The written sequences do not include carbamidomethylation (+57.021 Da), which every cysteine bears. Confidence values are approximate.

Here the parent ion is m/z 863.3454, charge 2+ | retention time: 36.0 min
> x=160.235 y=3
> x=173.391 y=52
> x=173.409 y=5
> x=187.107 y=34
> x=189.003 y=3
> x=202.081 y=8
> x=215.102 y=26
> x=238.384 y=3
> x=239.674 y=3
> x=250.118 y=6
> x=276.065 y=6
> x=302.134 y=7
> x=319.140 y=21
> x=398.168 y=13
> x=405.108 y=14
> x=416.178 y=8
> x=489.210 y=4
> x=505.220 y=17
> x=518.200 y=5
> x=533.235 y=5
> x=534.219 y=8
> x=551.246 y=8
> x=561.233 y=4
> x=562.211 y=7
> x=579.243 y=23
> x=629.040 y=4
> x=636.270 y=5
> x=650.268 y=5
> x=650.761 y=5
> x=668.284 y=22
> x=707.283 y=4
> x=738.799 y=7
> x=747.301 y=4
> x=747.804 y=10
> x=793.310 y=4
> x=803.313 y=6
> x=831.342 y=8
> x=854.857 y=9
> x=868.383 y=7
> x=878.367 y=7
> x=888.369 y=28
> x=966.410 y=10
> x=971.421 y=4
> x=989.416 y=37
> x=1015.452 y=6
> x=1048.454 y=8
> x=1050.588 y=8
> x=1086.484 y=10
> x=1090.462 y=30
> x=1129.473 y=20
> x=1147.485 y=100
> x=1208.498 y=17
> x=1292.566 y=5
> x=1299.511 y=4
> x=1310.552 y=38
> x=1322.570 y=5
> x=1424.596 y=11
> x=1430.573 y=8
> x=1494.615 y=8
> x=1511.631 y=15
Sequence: CDELCGIWHGAMYN
Conf.: probable, 85%
Modified residues: only the fixed ones | Theoretical neutral mass: 1724.6745 Da | Error: +1.0 ppm | Bond coverage: 7 of 13 | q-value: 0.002 | Protein's organism: Ferrimicrobium acidiphilum | Cleavage: one end was not made by the enzyme | Stretches of unproven order: C1-D2, G6-I7, W8-A11, Y13-N14
Fragment matches: 878.367 y(7) | 1048.454 y(9) | 1208.498 y(10) | 276.065 b(2) | 405.108 b(3) | 518.200 b(4) | 1299.511 b(11) | 650.268 b(11) 2+ | 1430.573 b(12)

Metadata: The sample derives from Ferrimicrobium acidiphilum DSM 19497. Sample conditions: run type: fraction series; strain: DSM 19497; material: cells; fraction: basic reverse phase fraction 10. The sample was digested using trypsin. Instrument and fragmentation method: Orbitrap Fusion, HCD.